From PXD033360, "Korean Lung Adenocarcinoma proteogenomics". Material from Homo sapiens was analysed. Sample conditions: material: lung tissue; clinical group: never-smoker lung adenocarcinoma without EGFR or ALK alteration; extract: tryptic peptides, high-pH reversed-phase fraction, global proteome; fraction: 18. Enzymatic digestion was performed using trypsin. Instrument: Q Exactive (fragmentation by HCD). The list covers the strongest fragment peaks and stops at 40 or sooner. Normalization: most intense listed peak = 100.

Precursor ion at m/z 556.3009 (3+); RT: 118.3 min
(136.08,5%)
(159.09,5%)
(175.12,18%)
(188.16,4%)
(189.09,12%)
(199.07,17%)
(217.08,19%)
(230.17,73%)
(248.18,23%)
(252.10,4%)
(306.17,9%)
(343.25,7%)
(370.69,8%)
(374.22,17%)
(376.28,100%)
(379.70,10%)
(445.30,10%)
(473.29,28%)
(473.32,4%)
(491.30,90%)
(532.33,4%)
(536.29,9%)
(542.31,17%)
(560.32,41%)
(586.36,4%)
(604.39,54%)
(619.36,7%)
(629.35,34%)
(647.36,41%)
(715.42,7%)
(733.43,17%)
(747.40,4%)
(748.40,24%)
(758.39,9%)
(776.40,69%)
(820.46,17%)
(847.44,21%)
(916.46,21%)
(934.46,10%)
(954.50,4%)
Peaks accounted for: 189.09 = internal SE-CO | 199.07 = internal SE-H2O | 217.08 = internal SE | 230.17 = intact tag | 374.22 = b2 | 376.28 = y1 | 445.30 = a3 | 473.29 = b3 | 491.30 = y2 | 532.33 = a4 | 542.31 = b4-H2O | 560.32 = b4 | 604.39 = y3 | 619.36 = a5 | 629.35 = b5-H2O | 647.36 = b5 | 715.42 = y4-H2O | 733.43 = y4 | 748.40 = a6 | 758.39 = b6-H2O | 776.40 = b6 | 820.46 = y5 | 847.44 = b7 | 916.46 = b8-H2O | 934.46 = b8
Sequence: [TMT6plex]-GSVSSEASELDK[TMT6plex] [firm, 99%]
Elemental formula: C64[13C]8H121N15[15N]2O27
Error: -1.1 ppm
Intensity explained: 87%
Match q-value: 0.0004
Source protein: E3 ubiquitin-protein ligase DTX3L (DTX3L, Q8TDB6)
Measured neutral mass: 1665.881 Da
Order not shown by the fragments: G1-S2